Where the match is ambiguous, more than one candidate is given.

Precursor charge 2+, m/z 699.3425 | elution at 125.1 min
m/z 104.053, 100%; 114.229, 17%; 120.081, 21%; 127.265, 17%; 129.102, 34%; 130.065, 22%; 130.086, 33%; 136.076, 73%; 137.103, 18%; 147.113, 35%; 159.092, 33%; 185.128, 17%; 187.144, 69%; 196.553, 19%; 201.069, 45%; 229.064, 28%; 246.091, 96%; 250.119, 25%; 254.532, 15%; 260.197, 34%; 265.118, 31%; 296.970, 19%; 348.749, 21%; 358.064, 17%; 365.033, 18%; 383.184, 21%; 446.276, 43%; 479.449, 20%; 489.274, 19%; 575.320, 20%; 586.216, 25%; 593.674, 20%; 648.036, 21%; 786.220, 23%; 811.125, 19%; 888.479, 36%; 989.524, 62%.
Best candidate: MNYTEAIEWLK - 0.99
PTMs: none | Molecular formula: C64H96N14O19S | Calculated mass: 1396.6697 Da | Intensity explained: 57% | Backbone bonds with an ion: 7 of 10 | From protein: Asparagine--tRNA ligase, cytoplasmic (NARS1, A0A671V220) | Location: 420-430 | Protein's organism: Sparus aurata | Order taken from the database: M1-N2, E5-I7
Ions assigned: 104.05 (imm. M) | 129.10 (y1-H2O+) | 130.09 (y1-NH3+) | 136.08 (imm. Y) | 147.11 (y1+) | 159.09 (imm. W) | 185.13 (AI internal) | 229.06 (b2-NH3+) | 246.09 (b2+) | 260.20 (y2+) | 265.12 (YT internal) | 446.28 (y3+) | 575.32 (y4+) | 888.48 (y7+) | 989.52 (y8+)

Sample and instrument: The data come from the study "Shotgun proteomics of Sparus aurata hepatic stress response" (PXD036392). Organism of origin: Sparus aurata. Recorded for this sample: material: liver; trial: overcrowding; time: 54 days. The sample was digested using trypsin. The mass spectrometer was Q Exactive.